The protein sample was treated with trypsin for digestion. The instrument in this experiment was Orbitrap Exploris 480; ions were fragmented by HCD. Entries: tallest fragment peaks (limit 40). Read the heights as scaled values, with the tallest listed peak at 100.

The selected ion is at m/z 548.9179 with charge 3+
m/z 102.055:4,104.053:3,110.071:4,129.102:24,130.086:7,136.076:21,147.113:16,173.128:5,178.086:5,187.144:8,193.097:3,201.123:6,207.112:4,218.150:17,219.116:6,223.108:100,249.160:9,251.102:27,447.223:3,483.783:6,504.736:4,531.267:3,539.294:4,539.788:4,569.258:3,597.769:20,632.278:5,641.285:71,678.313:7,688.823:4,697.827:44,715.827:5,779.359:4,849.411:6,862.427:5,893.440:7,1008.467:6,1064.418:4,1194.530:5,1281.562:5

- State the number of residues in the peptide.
  A total of 15 residues.

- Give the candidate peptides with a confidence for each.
  SYISGEDSKEAMEAK (confidence 0.99)

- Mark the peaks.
  223.11 (a2) | 641.29 (y12²⁺) | 697.83 (y13²⁺) | 251.10 (b2) | 129.10 (y1-H2O) | 136.08 (imm(Y)) | 597.77 (y11²⁺) | 218.15 (y2) | 147.11 (y1) | 130.09 (y1-NH3) | 678.31 (y6) | 893.44 (y8) | 1008.47 (y9) | 201.12 (y2-NH3) | 632.28 (y12-H2O²⁺) | 1194.53 (y11) | 1281.56 (y12) | 504.74 (y9²⁺) | 102.06 (imm(E)) | 779.36 (y14²⁺) | 688.82 (y13-H2O²⁺) | 569.26 (y10²⁺) | 447.22 (y8²⁺) | 104.05 (imm(M))

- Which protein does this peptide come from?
  Uncharacterized protein (DWX27_15705, A0A3E4KYL8, Bacteroides intestinalis), residues 341 to 355; it is shared, with other genes numbering 2.

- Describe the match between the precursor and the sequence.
  That is an error of -1.8 ppm, since the calculated m/z is 548.9189.

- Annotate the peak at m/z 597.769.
  Peak at m/z 597.769, assigned y11²⁺: the last 11 residues (GEDSKEAMEAK), charge 2+.